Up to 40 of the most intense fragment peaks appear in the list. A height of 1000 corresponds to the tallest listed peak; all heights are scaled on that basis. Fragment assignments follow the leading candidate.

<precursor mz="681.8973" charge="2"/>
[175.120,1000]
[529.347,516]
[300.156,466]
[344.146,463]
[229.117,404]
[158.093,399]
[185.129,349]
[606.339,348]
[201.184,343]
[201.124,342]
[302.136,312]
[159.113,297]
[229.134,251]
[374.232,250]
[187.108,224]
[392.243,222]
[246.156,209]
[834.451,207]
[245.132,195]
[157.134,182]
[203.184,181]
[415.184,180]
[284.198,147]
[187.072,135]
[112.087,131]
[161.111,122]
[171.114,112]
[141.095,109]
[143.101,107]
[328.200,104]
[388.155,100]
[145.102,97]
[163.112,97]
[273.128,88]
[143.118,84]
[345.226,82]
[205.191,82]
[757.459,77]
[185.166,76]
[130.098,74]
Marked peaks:
mz,ion
112.087,imm. R-NH3
158.093,y1-NH3
175.120,y1
246.156,y2
284.198,int. ALV
300.156,int. LDA
328.200,y3-NH3
344.146,int. DLD
345.226,y3
392.243,b1
415.184,int. DLDA
529.347,y5
606.339,b3
757.459,y7
834.451,b5
Putative peptide: (+304.21)-SVDLDALVAR
Conf.: firm
Modified residues: an iTRAQ 8-plex tag on the N-terminus
Calculated monoisotopic mass: 1361.7821 Da
Precursor mass error: -1.5 ppm
Matched intensity: 50%
Bond coverage: 6 of 9
Protein match: CD2-associated protein (Cd2ap, F1LRS8)
Residues: 458-467
Observed mass: 1361.780 Da
Residues the ladder does not order: V2-D3, L4-D5, A6-L7

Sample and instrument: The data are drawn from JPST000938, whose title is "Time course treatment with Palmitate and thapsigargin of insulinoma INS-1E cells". This sample is of Rattus rattus origin. The sample: material: INS-1E insulinoma cells; strain: INS-1E. Digestion enzyme: trypsin. The spectra come from LTQ Orbitrap Velos, and fragmentation was by HCD.